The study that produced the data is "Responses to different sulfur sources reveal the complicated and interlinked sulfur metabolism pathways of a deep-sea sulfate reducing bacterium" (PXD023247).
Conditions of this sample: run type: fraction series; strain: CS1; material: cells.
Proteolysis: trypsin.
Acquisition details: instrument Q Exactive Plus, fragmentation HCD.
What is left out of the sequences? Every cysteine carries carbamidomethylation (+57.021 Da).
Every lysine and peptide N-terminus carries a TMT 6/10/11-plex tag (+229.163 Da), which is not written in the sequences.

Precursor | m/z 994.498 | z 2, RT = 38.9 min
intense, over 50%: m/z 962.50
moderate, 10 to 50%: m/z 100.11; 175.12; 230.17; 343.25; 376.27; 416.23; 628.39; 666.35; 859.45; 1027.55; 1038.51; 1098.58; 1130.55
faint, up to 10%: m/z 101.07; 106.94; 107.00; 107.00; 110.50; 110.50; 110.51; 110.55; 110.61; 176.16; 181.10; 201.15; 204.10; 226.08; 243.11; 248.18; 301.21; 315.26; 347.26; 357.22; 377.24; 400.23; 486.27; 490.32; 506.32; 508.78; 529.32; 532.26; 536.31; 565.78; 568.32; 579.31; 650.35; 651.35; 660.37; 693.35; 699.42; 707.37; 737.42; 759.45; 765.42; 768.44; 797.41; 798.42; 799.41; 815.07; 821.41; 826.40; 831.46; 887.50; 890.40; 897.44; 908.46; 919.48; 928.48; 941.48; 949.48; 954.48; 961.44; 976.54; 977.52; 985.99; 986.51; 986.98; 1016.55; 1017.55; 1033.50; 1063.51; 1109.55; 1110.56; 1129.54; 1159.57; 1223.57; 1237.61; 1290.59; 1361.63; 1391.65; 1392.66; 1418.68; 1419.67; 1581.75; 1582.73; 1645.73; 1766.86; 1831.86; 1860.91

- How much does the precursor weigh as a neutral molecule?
  Computed: 1986.981 Da. Method: (m/z − 1.00728) × 2.

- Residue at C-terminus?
  Arginine, written R.

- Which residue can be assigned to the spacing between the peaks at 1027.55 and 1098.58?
  Spacing 71.03 -> alanine (A), residue mass 71.04.

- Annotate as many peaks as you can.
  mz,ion
175.12,y(1) +R
890.40,y(7)
961.44,y(8) +A
1223.57,y(10) +YV
1645.73,y(13) +YCV
343.25,b(1) +I
506.32,b(2) +Y
666.35,b(3) +C
765.42,b(4) +V
928.48,b(5) +Y
1027.55,b(6) +V
1098.58,b(7) +A
357.22,y(3)-CH4SO
486.27,y(4)-CH4SO
826.40,y(7)-CH4SO
897.44,y(8)-CH4SO
1159.57,y(10)-CH4SO
1418.68,y(12)-CH4SO
315.26,a(1)
737.42,a(4)
962.50,precursor-CH4SO++
230.17,cleaved tag
1419.67,y(12)-CH4SO isotope

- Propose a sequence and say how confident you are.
  IYCVYVAPNEEM[+15.9949]VR
Reliability: very high, 99%

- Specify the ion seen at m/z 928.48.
  The ion b(5) gives the peak at m/z 928.48; it corresponds to the first 5 residues (IYCVY), charge 1+.